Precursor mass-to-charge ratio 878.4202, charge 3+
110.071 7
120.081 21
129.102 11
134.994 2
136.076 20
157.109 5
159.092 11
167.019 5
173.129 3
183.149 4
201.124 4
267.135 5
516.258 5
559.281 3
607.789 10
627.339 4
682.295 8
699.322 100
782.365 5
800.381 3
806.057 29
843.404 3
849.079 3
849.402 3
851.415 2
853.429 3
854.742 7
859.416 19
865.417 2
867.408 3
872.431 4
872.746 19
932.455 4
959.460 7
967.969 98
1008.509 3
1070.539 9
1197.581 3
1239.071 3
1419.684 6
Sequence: RGPSWDPFRDWYPHSRLFDQA (60%); alternatively none of these (40%)
Neutral mass: 2632.239 Da
Assigned peaks: y9 = 1070.539, y11 = 1419.684, y15^2 = 967.969, y20^2 = 1239.071, b6 = 699.322, b10^2 = 607.789, b12^2 = 782.365, y15-17^2 = 959.460, b6-17 = 682.295, p-17^3 = 872.746, internal DPFR = 516.258, imm. H = 110.071, imm. F = 120.081, imm. Y = 136.076, imm. W = 159.092

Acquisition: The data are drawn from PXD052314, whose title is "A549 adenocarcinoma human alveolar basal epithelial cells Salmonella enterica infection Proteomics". The study's record names Escherichia coli and Homo sapiens. Recorded for this sample: strain: A549; material: cells. No enzymatic digestion preceded the measurement of these peptides. Spectra were recorded on Orbitrap Exploris 480 using HCD fragmentation.